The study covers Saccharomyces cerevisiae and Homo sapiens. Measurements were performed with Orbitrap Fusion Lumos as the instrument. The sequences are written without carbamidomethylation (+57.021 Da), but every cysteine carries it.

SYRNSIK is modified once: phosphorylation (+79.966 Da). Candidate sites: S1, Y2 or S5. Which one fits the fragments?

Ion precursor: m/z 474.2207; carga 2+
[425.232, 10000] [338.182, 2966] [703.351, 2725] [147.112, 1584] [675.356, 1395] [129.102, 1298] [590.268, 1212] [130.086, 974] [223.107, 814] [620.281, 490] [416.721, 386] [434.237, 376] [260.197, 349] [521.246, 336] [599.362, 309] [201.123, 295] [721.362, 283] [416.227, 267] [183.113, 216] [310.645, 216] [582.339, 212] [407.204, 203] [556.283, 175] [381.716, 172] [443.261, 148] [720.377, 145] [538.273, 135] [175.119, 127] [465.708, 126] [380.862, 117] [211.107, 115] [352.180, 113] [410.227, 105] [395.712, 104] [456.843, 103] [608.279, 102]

With the modification at S5, the peptide reads SYRNS[Phospho]IK. The site that agrees with b3 at 407.204 and b4 at 521.246 is S5 and not Y2. For b3 at 407.204 and b4 at 521.246, S5 gives a match and placement on S1 gives none.

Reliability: high
Explained peaks: y1-H2O = 129.102; y1-NH3 = 130.086; y1 = 147.112; a2 = 223.107; y2 = 260.197; b6-H3PO4²⁺ = 352.180; y6-H3PO4²⁺ = 381.716; b3 = 407.204; prec-H3PO4²⁺ = 425.232; y4-H3PO4 = 443.261; prec-NH3²⁺ = 465.708; b4 = 521.246; b5-H3PO4 = 590.268; y5-H3PO4 = 599.362; b6-H3PO4 = 703.351